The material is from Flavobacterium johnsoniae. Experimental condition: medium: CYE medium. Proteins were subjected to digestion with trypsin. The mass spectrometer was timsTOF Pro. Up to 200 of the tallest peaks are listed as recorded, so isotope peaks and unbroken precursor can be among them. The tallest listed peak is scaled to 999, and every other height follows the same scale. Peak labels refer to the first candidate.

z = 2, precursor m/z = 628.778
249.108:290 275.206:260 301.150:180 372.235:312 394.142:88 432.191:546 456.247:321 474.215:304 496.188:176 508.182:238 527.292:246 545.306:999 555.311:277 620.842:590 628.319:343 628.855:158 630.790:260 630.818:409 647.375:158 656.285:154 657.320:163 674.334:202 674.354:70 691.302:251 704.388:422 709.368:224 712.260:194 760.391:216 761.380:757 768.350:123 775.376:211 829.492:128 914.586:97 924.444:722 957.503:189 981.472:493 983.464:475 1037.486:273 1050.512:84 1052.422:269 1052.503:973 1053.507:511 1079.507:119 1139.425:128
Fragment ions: 545.31 (y4) | 674.35 (y5) | 761.38 (y6) | 924.44 (y7) | 981.47 (y8) | 1052.50 (y9) | 496.19 (b5) | 712.26 (b7) | 527.29 (y4-H2O) | 657.32 (y5-NH3) | 432.19 (b5-CH4SO) | 1053.51 (y9 isotope)
Ranked matches: {"GM[+15.9949]AGYSELQER": "90%"}
Modifications: oxidation on M2
Molecular formula: C51H81N15O20S
Theoretical neutral mass: 1255.5503 Da
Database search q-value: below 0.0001